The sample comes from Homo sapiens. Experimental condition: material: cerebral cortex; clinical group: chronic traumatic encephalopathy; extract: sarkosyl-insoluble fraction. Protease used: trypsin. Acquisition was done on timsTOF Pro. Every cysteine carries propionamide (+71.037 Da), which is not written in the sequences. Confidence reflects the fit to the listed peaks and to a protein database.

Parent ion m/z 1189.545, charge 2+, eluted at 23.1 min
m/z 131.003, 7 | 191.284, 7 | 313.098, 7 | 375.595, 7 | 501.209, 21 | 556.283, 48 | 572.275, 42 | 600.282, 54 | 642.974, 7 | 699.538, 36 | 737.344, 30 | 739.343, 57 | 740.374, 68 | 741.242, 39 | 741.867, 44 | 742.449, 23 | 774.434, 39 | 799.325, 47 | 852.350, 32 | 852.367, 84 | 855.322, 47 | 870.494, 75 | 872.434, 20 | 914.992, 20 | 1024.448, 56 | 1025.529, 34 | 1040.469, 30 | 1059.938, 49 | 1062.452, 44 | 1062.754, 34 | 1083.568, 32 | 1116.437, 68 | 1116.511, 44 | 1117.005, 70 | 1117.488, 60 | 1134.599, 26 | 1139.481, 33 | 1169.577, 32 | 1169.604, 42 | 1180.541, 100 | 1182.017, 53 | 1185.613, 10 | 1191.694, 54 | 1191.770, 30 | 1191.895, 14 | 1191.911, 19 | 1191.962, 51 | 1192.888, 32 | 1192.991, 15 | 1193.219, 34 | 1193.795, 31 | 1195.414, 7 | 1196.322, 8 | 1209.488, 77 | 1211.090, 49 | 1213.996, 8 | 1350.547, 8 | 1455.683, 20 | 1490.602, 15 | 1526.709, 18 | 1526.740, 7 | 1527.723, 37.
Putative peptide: HYEAVHDAGNDSGHGGESNLALK (high, 99%)
Modified residues: none
Molecular formula: C99H148N32O37
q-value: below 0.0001
Taxon: Homo sapiens
Neutral mass: 2377.075 Da
Assignments:
501.21 b(4)
600.28 b(5)
737.34 b(6)
774.43 y(7)
852.37 b(7)
1024.45 b(20)++
1025.53 y(10)
1059.94 b(21)++
1116.51 b(22)++
1117.01 b(22)++ isotope
1169.60 y(12)
1180.54 precursor-H2O++
1209.49 b(11)
1455.68 y(15)
1490.60 b(14)
1526.71 y(16)